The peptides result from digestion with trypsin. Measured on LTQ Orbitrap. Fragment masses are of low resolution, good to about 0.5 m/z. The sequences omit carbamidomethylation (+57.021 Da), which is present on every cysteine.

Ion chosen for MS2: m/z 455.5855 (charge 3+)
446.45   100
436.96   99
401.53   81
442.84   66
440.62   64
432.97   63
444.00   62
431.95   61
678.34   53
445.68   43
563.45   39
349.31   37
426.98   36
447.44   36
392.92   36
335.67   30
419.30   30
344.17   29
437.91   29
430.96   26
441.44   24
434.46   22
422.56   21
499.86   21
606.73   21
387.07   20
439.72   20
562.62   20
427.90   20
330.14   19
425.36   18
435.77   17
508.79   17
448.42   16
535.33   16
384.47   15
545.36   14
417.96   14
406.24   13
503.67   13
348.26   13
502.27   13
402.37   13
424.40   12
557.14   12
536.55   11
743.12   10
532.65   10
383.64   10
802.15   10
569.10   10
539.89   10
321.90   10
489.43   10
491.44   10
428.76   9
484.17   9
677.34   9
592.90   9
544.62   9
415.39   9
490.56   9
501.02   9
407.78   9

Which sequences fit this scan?
K(+6)HDNWDLTPVK(+6)
Chance of being right: 99%

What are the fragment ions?
349.31,y3
563.45,y5
678.34,y6
432.97,y7++
344.17,b5++
508.79,b8++

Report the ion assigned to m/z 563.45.
Assignment for m/z 563.45: y5, i.e. the last 5 residues (LTPVK), charge 1+.